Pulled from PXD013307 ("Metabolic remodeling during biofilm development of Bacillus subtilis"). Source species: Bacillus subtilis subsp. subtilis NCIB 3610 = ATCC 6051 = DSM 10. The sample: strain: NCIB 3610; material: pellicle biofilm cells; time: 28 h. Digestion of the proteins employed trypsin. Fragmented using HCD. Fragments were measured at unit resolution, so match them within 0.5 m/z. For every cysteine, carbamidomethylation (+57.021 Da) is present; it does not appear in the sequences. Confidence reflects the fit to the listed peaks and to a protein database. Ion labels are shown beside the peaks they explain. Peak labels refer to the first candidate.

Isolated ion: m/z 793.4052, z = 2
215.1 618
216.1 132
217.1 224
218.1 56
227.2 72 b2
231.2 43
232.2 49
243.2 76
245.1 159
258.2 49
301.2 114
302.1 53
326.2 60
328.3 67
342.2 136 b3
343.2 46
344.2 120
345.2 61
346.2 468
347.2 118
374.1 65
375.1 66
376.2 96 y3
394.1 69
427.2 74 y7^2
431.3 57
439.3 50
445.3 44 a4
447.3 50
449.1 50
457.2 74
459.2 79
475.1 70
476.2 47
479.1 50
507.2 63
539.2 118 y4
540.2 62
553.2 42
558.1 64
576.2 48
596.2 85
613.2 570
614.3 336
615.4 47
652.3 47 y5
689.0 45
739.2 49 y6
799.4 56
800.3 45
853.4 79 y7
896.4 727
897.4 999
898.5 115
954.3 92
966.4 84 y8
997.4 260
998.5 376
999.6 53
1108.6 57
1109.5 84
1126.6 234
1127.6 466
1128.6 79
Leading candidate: LLDMM[+15.9949]INSIYTQK [75%]; else LLDM[+15.9949]MINSIYTQK [15%]
The site of the modification is ambiguous.
Protein match: Chaperone protein HtpG (htpG, P46208); Location: 13-25; Precursor neutral mass: 1584.796 Da